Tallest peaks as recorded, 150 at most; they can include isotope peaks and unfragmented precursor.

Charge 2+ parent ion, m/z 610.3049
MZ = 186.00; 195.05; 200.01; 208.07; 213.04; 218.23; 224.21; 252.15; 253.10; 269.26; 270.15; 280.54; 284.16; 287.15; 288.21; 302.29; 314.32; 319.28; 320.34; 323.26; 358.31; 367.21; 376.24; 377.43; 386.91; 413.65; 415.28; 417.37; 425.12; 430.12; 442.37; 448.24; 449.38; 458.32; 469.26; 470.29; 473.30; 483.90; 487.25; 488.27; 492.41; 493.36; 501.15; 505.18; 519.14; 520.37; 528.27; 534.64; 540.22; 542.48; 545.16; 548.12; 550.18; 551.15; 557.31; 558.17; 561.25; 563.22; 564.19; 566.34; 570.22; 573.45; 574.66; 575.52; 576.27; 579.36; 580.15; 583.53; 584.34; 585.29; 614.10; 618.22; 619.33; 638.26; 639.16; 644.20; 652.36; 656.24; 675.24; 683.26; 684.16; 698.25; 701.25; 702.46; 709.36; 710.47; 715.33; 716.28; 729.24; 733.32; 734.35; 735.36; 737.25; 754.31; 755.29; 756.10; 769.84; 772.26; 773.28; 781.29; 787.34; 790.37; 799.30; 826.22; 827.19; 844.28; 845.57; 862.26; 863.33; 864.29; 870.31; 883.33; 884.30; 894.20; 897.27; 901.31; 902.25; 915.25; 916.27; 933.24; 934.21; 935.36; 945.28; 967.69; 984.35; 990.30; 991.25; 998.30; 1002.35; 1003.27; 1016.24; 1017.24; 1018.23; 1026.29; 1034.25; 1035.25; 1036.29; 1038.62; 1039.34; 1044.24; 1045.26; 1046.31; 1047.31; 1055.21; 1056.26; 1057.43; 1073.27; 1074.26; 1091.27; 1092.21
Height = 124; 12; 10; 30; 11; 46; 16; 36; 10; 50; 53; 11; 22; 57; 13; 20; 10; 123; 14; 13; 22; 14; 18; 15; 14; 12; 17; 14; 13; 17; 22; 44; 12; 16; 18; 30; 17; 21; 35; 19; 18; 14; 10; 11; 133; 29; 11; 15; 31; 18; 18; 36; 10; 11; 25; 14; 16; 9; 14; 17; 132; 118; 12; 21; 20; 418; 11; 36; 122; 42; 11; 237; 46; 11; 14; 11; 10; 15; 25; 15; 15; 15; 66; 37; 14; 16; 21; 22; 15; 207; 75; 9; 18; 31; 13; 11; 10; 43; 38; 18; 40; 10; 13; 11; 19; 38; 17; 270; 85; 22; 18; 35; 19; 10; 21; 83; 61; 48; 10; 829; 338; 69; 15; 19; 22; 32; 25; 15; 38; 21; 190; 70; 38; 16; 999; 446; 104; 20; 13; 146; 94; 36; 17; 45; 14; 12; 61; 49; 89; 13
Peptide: [+57.0215]-KTAEDVAETAK
Certainty: likely, 80%
Lower-ranked matches: K[+57.0215]TAEDVAETAK (long shot, 5%)
Same sequence; the site is what is uncertain.
Neutral mass: 1218.595 Da
Interpreted peaks for the leading candidate: 186.00 = b1 | 270.15 = b2-NH3 | 287.15 = b2 | 319.28 = y3 | 448.24 = y4 | 449.38 = y4 M+1 | 487.25 = b4 | 519.14 = y5 | 618.22 = y6 | 619.33 = y6 M+1 | 701.25 = b6 | 715.33 = y7-H2O | 716.28 = y7-NH3 | 733.32 = y7 | 734.35 = y7 M+1 | 754.31 = b7-H2O | 772.26 = b7 | 844.28 = y8-H2O | 862.26 = y8 | 863.33 = y8 M+1 | 883.33 = b8-H2O | 901.31 = b8 | 902.25 = b8 M+1 | 915.25 = y9-H2O | 933.24 = y9 | 934.21 = y9 M+1 | 984.35 = b9-H2O | 1002.35 = b9 | 1003.27 = b9 M+1 | 1034.25 = y10 | 1035.25 = y10 M+1

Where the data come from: The sample was prepared from Pseudomonas putida KT2440. The sample: strain: KT2440; material: soluble cell lysate, Ni-Sepharose eluate; treatment: His6-PhaF bait pull-down; medium: M63 nitrogen-limited minimal medium with 15 mM sodium octanoate; time: 24 hours; extract: Ni-Sepharose affinity elution. Proteins were digested with trypsin. Note that the data were acquired on LTQ Orbitrap Velos with CID fragmentation. Fragments were measured at unit resolution, so match them within 0.5 m/z.